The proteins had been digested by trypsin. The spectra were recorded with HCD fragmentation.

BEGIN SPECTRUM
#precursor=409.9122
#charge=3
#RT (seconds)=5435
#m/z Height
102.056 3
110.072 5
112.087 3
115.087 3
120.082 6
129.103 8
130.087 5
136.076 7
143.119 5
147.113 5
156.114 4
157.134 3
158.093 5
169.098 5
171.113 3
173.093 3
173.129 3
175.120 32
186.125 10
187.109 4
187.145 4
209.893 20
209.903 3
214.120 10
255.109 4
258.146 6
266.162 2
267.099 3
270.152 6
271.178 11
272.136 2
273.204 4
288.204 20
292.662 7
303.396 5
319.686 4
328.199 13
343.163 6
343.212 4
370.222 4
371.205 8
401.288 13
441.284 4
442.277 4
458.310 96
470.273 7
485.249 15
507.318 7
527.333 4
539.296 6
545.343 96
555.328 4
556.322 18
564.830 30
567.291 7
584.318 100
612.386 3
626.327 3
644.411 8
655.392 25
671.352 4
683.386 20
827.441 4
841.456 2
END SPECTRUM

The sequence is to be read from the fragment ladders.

The precursor has m/z 409.9122 and charge 3+, which gives a neutral mass of 1226.715 Da.

y series read C-terminus first; origin at water plus a proton (19.018):
y1 175.120: +156.102 = R
y2 288.204: +113.084 = L/I
y3 401.288: +113.084 = L/I
y4 458.310: +57.022 = G
y5 545.343: +87.033 = S
y6 644.411: +99.068 = V
From: last y ion; to: whole peptide (MH+); difference: 583.31 = residues left unassigned

Reading from the N-terminal end, the b series starts at a proton (1.007):
b? 371.205: +370.198 = residues left unassigned
b? 470.273: +99.068 = V
b? 584.318: +114.045 = N
b? 683.386: +99.068 = V
b? 827.441: +144.055 = possibly G + S
Subtract the last b ion from the whole peptide (MH+, less water): 382.27 = residues left unassigned

These singly charged ions give only part of the sequence: (370.198 Da)VNVSGLLR. Mass does not tell L from I, so L stands for either.

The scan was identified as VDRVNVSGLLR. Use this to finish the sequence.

Gap 370.198 -> VDR (370.196)
Its calculated mass is 1226.710 Da, and the precursor gives 1226.715.

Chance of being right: 0.99
Peaks accounted for:
- y1, 175.120
- y2, 288.204
- y3, 401.288
- y4, 458.310
- y5, 545.343
- y6, 644.411
- y9 2+, 507.318
- y10 2+, 564.830
- b3, 371.205
- b4, 470.273
- b5, 584.318
- b5 2+, 292.662
- b6, 683.386
- b8, 827.441
- y1-NH3, 158.093
- y2-NH3, 271.178
- y4-NH3, 441.284
- y5-H2O, 527.333
- y10-NH3 2+, 556.322
- b5-NH3, 567.291
- a2, 187.109
- a3, 343.212
- a4, 442.277
- a6, 655.392
- int(GL-CO), 143.119
- int(GL), 171.113
- int(VN-CO), 186.125
- int(VN), 214.120
- int(SGL), 258.146
- int(DR), 272.136
- int(RVN), 370.222
- int(DRVN), 485.249
- imm. R-NH3, 112.087